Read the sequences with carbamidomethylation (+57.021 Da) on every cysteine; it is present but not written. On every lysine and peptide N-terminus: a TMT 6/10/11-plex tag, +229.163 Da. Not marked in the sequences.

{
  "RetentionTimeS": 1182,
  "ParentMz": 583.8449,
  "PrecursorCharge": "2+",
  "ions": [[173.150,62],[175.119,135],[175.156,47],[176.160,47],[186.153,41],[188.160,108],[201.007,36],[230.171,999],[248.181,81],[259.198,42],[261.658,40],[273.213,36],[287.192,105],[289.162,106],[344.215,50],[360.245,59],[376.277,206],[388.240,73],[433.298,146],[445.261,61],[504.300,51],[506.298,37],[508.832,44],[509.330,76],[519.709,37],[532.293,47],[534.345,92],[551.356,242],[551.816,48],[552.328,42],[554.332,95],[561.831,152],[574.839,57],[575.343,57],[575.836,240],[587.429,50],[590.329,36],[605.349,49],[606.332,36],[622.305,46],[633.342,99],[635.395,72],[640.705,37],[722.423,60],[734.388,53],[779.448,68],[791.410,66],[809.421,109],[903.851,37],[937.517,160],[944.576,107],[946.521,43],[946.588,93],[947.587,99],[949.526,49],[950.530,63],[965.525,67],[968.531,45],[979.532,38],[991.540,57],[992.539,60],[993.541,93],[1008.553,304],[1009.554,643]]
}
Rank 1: GTGSTTGK
Chance of being right: 0.99
Alternative assignments: none found
Modified residues: only the fixed ones | Theoretical neutral mass: 1165.6708 Da | Explained intensity: 38% | Cleavages seen: 7 of 7 | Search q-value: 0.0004 | Protein: Peptidyl-prolyl cis-trans isomerase D (Ppid, Q9CR16) | Measured neutral mass: 1165.675 Da | Order not fixed by the main ion series: none
Annotation: 230.171: intact tag, 259.198: a1, 287.192: b1, 360.245: a2, 376.277: y1, 388.240: b2, 433.298: y2, 445.261: b3, 504.300: a4, 532.293: b4, 534.345: y3, 574.839: precursor-18(2+), 575.343: precursor-18(2+) iso1, 605.349: a5, 633.342: b5, 635.395: y4, 722.423: y5, 734.388: b6, 779.448: y6, 791.410: b7

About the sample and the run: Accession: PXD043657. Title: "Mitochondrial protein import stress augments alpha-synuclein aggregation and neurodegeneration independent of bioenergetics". The sample material stems from Mus musculus. Proteolysis: trypsin. Recorded on Orbitrap Fusion Lumos.